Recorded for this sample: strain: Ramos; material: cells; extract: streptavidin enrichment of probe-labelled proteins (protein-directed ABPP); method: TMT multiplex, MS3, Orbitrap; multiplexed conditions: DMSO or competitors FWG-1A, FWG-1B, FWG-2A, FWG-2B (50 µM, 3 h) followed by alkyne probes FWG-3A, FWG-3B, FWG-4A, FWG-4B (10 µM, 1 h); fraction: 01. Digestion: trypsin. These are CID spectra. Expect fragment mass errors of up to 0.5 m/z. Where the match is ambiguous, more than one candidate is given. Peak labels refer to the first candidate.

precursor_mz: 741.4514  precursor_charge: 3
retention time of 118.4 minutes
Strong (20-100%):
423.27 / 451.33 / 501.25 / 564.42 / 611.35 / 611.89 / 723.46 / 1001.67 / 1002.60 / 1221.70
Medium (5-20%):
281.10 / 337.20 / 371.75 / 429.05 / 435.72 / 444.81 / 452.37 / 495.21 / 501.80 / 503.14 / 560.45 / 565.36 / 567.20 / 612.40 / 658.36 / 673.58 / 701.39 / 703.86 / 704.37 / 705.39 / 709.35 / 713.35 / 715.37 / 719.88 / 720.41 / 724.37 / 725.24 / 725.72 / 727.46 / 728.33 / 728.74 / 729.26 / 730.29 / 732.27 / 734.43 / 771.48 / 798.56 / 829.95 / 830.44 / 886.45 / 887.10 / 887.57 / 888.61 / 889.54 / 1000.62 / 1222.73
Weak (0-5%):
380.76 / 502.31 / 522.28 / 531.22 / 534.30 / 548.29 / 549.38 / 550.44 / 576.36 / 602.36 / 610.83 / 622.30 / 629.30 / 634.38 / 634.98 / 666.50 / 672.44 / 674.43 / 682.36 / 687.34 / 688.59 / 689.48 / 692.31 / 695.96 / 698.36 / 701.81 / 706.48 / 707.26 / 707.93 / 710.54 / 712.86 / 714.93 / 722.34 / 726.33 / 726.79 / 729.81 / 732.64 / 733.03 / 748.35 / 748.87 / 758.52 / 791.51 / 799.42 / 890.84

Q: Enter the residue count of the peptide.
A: 16 residues.

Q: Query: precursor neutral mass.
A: 2221.332 Da, which is the difference m/z − 1.00728 multiplied by 3.

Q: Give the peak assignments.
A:
  451.33 y1
  452.37 y1 M+1
  560.45 b3
  564.42 y2
  565.36 y2 M+1
  611.35 y9^2
  673.58 b4
  674.43 b4 M+1
  703.86 b12-H2O^2
  727.46 y3
  728.33 y3 M+1
  732.27 y11^2
  798.56 y4
  799.42 y4 M+1
  829.95 b14^2
  886.45 b15^2
  888.61 b6
  889.54 b6 M+1
  1001.67 b7
  1002.60 b7 M+1
  1221.70 y9
  1222.73 y9 M+1

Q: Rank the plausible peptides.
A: [TMTpro]-AALLSQIPGPTAAYIK[TMTpro]
Confidence: confident

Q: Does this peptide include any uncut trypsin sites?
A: Missed cleavages: none.

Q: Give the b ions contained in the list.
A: b3, b4, b6, b7, b14 and b15.